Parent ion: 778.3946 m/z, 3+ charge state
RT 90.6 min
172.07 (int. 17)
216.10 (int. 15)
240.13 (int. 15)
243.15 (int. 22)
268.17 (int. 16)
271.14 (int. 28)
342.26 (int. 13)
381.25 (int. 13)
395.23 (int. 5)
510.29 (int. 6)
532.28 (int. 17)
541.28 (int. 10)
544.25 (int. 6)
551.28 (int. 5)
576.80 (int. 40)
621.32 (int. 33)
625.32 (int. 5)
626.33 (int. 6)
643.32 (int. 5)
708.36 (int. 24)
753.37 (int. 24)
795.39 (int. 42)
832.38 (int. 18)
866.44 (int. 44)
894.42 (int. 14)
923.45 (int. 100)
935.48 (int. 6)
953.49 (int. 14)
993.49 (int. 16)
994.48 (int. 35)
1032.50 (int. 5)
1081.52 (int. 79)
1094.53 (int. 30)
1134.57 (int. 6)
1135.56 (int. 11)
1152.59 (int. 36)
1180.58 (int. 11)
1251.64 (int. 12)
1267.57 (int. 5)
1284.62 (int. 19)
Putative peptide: GPLLEDGALSQAVSAGASSPEFTK selected as M+1 (prob. 90%)
Modified residues: none; Molecular formula: C101H162N26O37; Monoisotopic mass: 2331.1594 Da; Bonds covered: 14 of 23; From protein: Protein FAM98A (FAM98A, Q8NCA5); Location: 21-44; Species: Homo sapiens; Measured neutral mass: 2332.162 Da (M+1 peak); Order not fixed by the main ion series: G1-L3, G7-A8, L9-S10, Q11-A12, G16-A17, P20-E21, F22-K24
Peak identities:
172.07 (int. 17) = unassigned
216.10 (int. 15) = int(SQ)
240.13 (int. 15) = unassigned
243.15 (int. 22) = unassigned
268.17 (int. 16) = b3+
271.14 (int. 28) = unassigned
342.26 (int. 13) = unassigned
381.25 (int. 13) = b4+
395.23 (int. 5) = y3+
510.29 (int. 6) = b5+
532.28 (int. 17) = unassigned
541.28 (int. 10) = unassigned
544.25 (int. 6) = unassigned
551.28 (int. 5) = unassigned
576.80 (int. 40) = unassigned
621.32 (int. 33) = y5+
625.32 (int. 5) = b6+
626.33 (int. 6) = unassigned
643.32 (int. 5) = unassigned
708.36 (int. 24) = y6+
753.37 (int. 24) = b8+
795.39 (int. 42) = y7+
832.38 (int. 18) = unassigned
866.44 (int. 44) = unassigned
894.42 (int. 14) = unassigned
923.45 (int. 100) = y9+
935.48 (int. 6) = b10-H2O+
953.49 (int. 14) = b10+
993.49 (int. 16) = unassigned
994.48 (int. 35) = y10+
1032.50 (int. 5) = unassigned
1081.52 (int. 79) = y11+
1094.53 (int. 30) = unassigned
1134.57 (int. 6) = b12-H2O+
1135.56 (int. 11) = b12-NH3+
1152.59 (int. 36) = b12+
1180.58 (int. 11) = y12+
1251.64 (int. 12) = unassigned
1267.57 (int. 5) = unassigned
1284.62 (int. 19) = unassigned

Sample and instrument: Source species: Homo sapiens. Recorded for this sample: strain: U2OS; extract: His10-SUMO-2 conjugate purification (denaturing). Digestion was done with trypsin. The spectra were recorded with HCD fragmentation.